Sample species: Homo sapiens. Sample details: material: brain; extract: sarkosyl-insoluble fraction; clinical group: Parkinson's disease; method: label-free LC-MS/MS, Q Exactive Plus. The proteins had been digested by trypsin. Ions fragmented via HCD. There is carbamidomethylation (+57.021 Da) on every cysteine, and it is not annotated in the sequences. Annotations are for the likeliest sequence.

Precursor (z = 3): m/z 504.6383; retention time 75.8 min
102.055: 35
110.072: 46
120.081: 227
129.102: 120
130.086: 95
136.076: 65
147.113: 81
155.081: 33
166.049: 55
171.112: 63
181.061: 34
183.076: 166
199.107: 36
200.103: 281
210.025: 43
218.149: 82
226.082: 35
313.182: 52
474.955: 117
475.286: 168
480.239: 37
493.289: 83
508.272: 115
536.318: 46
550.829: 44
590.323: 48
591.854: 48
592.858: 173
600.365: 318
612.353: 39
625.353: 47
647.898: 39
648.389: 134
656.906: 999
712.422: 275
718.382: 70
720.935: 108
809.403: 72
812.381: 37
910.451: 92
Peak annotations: [(147.113, "y1"), (590.323, "y5"), (718.382, "y6"), (550.829, "y9++"), (600.365, "y10++"), (656.906, "y11++"), (720.935, "y12++"), (200.103, "b2"), (129.102, "y1-H2O"), (130.086, "y1-NH3"), (591.854, "y10-NH3++"), (647.898, "y11-H2O++"), (648.389, "y11-NH3++"), (712.422, "y12-NH3++"), (183.076, "b2-NH3"), (102.055, "immonium E")]
Potential peptides:
#1 AQIVRLLQERTGK [high, 99%]
Elemental formula: C65H118N22O19 | Monoisotopic mass: 1510.8944 Da | Share of listed intensity explained: 61% | Precursor neutral mass: 1510.893 Da